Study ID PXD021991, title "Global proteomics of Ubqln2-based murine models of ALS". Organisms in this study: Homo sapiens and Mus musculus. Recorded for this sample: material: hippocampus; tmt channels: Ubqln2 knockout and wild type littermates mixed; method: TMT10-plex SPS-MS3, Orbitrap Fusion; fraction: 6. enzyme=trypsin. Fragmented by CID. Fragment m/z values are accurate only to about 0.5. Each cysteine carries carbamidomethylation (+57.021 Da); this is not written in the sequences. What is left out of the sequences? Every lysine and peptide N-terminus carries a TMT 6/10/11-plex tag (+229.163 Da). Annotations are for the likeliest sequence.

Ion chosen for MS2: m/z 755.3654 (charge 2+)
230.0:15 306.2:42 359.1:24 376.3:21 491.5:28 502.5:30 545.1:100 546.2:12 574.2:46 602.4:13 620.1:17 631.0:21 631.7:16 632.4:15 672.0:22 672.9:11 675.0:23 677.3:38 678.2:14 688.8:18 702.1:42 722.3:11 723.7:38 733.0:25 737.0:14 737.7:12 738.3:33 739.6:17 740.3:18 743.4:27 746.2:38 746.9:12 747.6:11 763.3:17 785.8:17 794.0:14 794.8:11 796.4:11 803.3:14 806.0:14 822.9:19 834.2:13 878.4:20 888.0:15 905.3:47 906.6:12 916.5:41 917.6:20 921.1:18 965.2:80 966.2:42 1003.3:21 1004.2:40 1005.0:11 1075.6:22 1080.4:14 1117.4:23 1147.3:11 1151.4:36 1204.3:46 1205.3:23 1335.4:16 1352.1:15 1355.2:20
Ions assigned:
m/z 306.2: y2 +MR
m/z 878.4: y8
m/z 965.2: y9 +S
m/z 1080.4: y10 +D
m/z 1151.4: y11 +A
m/z 359.1: b1 +E
m/z 545.1: b3 +AD
m/z 632.4: b4 +S
m/z 763.3: b5 +M
m/z 834.2: b6 +A
m/z 905.3: b7 +A
m/z 1004.2: b8 +V
m/z 1075.6: b9 +A
m/z 1204.3: b10 +E
m/z 1335.4: b11 +M
m/z 746.2: prec-18^2+
m/z 546.2: b3 13C
m/z 966.2: y9 13C
m/z 1205.3: b10 13C
Match: EADSMAAVAEMR (confident)
Mods: only the fixed ones; Molecular formula: C58[13C]4H105N16[15N]O22S2; Precursor error: -0.2 ppm; Matched intensity: 42%; Backbone bonds with an ion: 11 of 11; Neutral mass: 1508.716 Da